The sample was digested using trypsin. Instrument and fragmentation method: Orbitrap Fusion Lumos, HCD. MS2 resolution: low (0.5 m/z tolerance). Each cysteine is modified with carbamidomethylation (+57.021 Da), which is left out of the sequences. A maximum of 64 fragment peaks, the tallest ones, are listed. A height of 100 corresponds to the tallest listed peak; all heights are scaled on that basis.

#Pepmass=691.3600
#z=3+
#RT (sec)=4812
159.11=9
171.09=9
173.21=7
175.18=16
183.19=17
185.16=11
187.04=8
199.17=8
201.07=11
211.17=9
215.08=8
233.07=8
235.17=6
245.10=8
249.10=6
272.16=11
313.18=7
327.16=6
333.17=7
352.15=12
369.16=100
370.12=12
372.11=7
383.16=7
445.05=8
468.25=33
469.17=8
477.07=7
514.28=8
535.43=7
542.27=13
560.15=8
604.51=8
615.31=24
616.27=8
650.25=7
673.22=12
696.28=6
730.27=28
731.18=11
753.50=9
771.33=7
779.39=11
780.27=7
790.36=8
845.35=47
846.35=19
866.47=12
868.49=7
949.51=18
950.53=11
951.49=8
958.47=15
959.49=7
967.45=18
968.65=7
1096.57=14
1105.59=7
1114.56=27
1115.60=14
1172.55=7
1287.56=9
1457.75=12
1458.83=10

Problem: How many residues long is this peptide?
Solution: Number of residues: 19.

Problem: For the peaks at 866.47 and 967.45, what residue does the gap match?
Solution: For a gap of 100.98, the match is threonine (T), with residue mass 101.05.

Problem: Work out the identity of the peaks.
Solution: y1 = 175.18; y2 = 272.16; y3 = 369.16; y3++ = 185.16; y4 = 468.25; y5 = 615.31; y6 = 730.27; y7 = 845.35; y8 = 958.47; y9 = 1105.59; b2 = 171.09; b5 = 542.27; b7 = 696.28; b9 = 866.47; b10 = 967.45; b11 = 1114.56; b14 = 1457.75; b18++ = 949.51; y3-NH3 = 352.15; b11-H2O = 1096.57; a5 = 514.28; y3 iso1 = 370.12; y4 iso1 = 469.17; y5 iso1 = 616.27; y6 iso1 = 731.18; y7 iso1 = 846.35; y8 iso1 = 959.49; b11 iso1 = 1115.60; b14 iso1 = 1458.83

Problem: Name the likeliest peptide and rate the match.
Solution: AVSFHPGGLTFLDDFVPPR (confidence 0.99)

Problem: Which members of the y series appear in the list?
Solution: y1, y2, y3, y4, y5, y6, y7, y8 and y9.

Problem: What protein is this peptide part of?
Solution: Carnosine synthase 1 (CARNS1, A5YM72), residues 29 to 47.

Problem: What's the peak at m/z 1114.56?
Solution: The m/z 1114.56 peak is b11, meaning the first 11 residues (AVSFHPGGLTF), charge 1+.

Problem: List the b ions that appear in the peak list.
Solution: b2, b5, b7, b9, b10, b11, b14 and b18.